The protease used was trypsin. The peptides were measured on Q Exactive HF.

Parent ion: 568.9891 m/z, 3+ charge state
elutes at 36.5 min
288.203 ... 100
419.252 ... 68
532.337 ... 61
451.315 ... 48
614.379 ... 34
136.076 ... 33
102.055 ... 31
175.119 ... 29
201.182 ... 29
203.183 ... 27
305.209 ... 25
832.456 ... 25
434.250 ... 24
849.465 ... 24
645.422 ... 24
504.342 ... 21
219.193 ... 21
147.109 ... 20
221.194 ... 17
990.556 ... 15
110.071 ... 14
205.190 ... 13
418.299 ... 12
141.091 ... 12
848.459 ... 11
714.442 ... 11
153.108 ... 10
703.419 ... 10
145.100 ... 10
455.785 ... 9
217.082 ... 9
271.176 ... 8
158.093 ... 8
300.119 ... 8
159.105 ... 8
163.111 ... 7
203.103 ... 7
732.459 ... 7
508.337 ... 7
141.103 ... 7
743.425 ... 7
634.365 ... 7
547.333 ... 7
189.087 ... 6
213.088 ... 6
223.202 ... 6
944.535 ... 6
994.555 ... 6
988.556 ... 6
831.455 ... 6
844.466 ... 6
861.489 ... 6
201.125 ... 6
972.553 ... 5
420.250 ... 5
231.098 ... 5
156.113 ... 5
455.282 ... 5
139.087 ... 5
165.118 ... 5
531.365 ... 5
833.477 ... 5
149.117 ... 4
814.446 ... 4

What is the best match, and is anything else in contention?
- [iTRAQ8plex]-NLLSETEYK[iTRAQ8plex] [0.99]

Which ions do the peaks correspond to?
Imm-E (102.055); Imm-Y (136.076); tag ion (305.209); b(1) (419.252); y(1) (451.315); a(2) (504.342); b(2) (532.337); y(2) (614.379); b(3) (645.422); b(4)-H2O (714.442); b(4) (732.459); y(3) (743.425); y(4) (844.466); b(5) (861.489); b(6)-H2O (944.535)

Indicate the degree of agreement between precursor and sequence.
-5.9 ppm, based on a calculated m/z of 568.9925.

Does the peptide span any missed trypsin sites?
None were missed.

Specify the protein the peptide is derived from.
Collagen alpha-1(XIV) chain (COL14A1, A0A452FPV4), residues 798 to 806 (shared; other genes: 7).

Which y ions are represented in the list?
y1, y2, y3 and y4.